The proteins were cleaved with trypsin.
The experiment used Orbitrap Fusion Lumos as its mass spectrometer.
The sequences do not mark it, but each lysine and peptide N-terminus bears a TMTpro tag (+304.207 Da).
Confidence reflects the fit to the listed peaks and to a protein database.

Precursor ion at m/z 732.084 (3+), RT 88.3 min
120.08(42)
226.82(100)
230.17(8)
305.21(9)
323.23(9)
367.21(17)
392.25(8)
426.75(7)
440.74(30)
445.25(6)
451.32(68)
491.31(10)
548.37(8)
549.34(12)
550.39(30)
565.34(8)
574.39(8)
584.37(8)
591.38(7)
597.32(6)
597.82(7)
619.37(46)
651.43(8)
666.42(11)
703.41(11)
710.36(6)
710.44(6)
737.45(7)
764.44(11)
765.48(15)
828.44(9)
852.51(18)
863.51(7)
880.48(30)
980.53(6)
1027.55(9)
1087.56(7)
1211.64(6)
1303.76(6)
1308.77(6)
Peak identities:
451.32  y1
550.39  y2
651.43  y3
765.48  y4
852.51  y5
392.25  b1
491.31  b2
619.37  b3
880.48  b5
1027.55  b6
1211.64  b8-H2O
591.38  a3
120.08  Imm-F
305.21  cleaved tag
Suggested sequence: SVQNFFTTLSNTVK
Probability correct: 0.99
Formula: C87[13C]14H162N20[15N]4O29
Share of listed intensity explained: 48%
Cleavages seen: 10 of 13
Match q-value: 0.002
Stretches of unproven order: N4-F5, T7-L9